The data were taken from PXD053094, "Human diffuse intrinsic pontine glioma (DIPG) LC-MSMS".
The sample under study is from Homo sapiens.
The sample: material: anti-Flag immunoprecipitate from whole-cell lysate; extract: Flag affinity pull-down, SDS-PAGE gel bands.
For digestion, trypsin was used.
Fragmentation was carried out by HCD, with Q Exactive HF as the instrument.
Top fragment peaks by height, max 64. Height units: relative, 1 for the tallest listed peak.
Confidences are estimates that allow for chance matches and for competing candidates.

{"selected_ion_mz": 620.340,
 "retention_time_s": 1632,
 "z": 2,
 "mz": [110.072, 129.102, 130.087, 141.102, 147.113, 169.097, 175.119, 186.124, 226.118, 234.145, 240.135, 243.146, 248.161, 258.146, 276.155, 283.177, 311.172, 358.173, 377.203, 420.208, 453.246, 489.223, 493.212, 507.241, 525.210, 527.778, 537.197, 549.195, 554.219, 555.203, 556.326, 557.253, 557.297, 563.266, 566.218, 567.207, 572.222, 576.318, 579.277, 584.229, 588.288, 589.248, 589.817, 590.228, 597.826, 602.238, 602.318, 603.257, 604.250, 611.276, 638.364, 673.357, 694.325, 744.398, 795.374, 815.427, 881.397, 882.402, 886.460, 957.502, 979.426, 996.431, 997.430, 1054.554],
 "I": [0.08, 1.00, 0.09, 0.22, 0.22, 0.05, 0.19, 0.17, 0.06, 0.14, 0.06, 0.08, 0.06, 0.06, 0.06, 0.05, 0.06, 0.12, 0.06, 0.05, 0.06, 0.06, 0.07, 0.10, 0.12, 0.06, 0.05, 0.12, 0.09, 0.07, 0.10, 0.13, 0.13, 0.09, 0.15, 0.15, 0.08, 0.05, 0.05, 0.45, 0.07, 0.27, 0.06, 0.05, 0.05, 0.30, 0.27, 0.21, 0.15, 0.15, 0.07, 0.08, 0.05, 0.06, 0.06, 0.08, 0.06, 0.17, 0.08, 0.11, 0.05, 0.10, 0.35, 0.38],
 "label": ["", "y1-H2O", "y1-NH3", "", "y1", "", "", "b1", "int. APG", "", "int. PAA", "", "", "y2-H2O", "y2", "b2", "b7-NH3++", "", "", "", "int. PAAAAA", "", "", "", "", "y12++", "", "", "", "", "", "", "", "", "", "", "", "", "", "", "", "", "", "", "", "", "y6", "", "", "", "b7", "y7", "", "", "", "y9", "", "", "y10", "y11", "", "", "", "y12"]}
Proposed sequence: (cam)-KPAAAAAPGTAEK
Posterior probability: 45%
Close rivals: K(cam)PAAAAAPGTAEK, 45%
The fragments leave the site open.
Neutral mass: 1238.665 Da